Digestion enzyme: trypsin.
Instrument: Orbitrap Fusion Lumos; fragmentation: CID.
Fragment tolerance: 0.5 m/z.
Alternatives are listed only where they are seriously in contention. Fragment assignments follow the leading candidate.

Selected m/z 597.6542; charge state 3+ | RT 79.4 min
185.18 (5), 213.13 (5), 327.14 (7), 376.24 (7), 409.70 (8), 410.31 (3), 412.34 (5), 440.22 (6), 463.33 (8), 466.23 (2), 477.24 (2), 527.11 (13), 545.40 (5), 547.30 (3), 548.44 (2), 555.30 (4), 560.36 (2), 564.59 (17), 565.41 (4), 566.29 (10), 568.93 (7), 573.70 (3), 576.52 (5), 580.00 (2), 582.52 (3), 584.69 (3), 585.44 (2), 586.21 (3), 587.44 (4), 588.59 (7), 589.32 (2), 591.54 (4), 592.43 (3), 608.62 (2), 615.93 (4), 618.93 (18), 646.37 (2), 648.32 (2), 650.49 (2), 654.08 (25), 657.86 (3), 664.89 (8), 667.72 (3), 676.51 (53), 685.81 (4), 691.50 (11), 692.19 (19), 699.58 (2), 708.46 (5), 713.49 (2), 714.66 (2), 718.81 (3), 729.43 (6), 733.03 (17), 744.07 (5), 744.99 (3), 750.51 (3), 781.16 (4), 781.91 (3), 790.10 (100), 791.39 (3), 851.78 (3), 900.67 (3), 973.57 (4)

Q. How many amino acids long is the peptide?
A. 13 residues.

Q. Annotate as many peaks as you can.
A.
376.24 y1
463.33 y2
545.40 y7²⁺
618.93 y8²⁺
676.51 y9²⁺
733.03 y10²⁺
790.10 y11²⁺
564.59 y12³⁺
213.13 b2
327.14 b3
440.22 b4
555.30 b5
973.57 b8
664.89 b11²⁺
708.46 b12²⁺
185.18 a2

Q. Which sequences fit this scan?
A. VINIDFRDPEESK(tmt) 0.99

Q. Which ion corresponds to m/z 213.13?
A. m/z 213.13 corresponds to b2, i.e. the first 2 residues (VI), charge 1+.

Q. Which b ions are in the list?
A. b2, b3, b4, b5, b8, b11 and b12.

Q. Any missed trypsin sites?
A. The number of missed sites is 1: after R7.